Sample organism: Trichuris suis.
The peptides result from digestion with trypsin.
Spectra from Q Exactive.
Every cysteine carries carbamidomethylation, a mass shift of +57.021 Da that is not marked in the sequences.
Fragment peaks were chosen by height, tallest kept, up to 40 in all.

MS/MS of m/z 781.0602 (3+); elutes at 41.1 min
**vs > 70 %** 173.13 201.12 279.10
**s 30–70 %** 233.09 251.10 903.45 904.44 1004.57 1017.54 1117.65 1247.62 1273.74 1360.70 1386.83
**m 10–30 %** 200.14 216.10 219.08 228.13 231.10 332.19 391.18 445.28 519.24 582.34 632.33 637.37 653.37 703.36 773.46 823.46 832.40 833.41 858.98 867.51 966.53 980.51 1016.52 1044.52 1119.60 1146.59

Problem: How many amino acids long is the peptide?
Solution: 22 amino acid residues.

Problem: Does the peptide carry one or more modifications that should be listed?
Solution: No, there is none to report.

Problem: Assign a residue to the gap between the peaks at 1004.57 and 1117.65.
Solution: The gap is 113.08, which matches leucine or isoleucine (L/I), residue mass 113.08.

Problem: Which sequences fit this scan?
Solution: YDMSGAACVLGVIHTLAHLNAK
Assignment confidence: 90%
Competing matches: -

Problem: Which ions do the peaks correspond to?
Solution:
  332.19 y3
  445.28 y4
  582.34 y5
  653.37 y6
  867.51 y8
  1004.57 y9
  1117.65 y10
  1273.74 y12
  637.37 y12^2+
  1386.83 y13
  823.46 y15^2+
  858.98 y16^2+
  966.53 y19^2+
  279.10 b2
  200.14 y2-18
  201.12 y2-17
  251.10 a2
  216.10 internal SGA
  219.08 internal MS
  228.13 internal LN

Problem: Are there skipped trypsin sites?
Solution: Zero.

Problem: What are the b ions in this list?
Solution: b2.

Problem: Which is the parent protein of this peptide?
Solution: Cytosol aminopeptidase (M514_00776, A0A085N9C7), residues 485 to 506; number of other genes with the same peptide: 1.

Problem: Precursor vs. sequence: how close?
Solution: The m/z should be 781.0646 in theory, so the error is -5.6 ppm.